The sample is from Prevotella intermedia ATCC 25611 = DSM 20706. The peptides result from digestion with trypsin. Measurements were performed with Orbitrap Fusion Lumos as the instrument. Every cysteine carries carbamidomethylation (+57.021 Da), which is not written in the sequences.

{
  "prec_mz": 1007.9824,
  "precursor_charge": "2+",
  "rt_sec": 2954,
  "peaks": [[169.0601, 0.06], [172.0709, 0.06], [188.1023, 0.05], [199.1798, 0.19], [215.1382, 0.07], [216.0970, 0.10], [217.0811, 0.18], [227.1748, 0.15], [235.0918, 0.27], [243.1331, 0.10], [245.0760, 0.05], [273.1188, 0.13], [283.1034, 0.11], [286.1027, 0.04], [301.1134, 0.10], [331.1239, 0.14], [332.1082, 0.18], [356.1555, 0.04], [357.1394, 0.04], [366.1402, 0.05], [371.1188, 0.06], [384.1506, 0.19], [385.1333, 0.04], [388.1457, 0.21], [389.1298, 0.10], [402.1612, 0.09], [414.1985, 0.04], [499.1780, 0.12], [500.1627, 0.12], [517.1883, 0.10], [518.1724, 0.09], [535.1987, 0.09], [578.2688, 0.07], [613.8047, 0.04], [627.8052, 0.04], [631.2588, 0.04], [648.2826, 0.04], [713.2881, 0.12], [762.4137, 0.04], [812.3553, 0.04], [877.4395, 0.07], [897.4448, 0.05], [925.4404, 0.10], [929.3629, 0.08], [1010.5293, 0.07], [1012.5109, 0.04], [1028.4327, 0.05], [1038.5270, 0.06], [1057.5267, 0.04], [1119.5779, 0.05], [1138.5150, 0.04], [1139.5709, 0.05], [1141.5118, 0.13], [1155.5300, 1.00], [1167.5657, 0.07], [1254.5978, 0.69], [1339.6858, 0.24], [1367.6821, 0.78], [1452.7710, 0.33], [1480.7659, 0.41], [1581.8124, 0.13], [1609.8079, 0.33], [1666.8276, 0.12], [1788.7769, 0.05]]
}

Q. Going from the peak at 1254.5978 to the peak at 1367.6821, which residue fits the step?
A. Gap: 113.0843 | Match: leucine or isoleucine (L/I) | Residue mass: 113.0841

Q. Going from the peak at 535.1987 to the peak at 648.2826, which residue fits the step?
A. The gap is 113.0839, which matches leucine or isoleucine (L/I), residue mass 113.0841.

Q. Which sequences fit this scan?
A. IITDYRDYDVLIEGNTD - 0.99

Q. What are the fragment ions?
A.
1155.5300  b9
1367.6821  b11
1254.5978  b10
1480.7659  b12
1452.7710  a12
1609.8079  b13
235.0918  y2
1339.6858  a11
388.1457  y4-H2O
199.1798  a2
217.0811  y2-H2O
332.1082  y3-NH3
227.1748  b2
331.1239  y3-H2O
1581.8124  a13
273.1188  GNT internal
1666.8276  b14
283.1034  EGN-H2O internal
517.1883  y5-H2O
216.0970  NT internal
389.1298  y4-NH3
301.1134  EGN internal
243.1331  IE internal
518.1724  y5-NH3
535.1987  y5
402.1612  EGNT internal
578.2688  b9^2
215.1382  IT internal
877.4395  b7
172.0709  GN internal
188.1023  NT-CO internal
1788.7769  y15
631.2588  y6-NH3
414.1985  IEGN internal
627.8052  b10^2
762.4137  b6
648.2826  y6
1138.5150  y10

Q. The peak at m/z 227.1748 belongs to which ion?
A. The ion b2 gives the peak at m/z 227.1748; it corresponds to the first 2 residues (II), charge 1+.

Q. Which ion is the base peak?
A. The peak at m/z 1155.5300 comes from b9, that is, the first 9 residues (IITDYRDYD), charge 1+.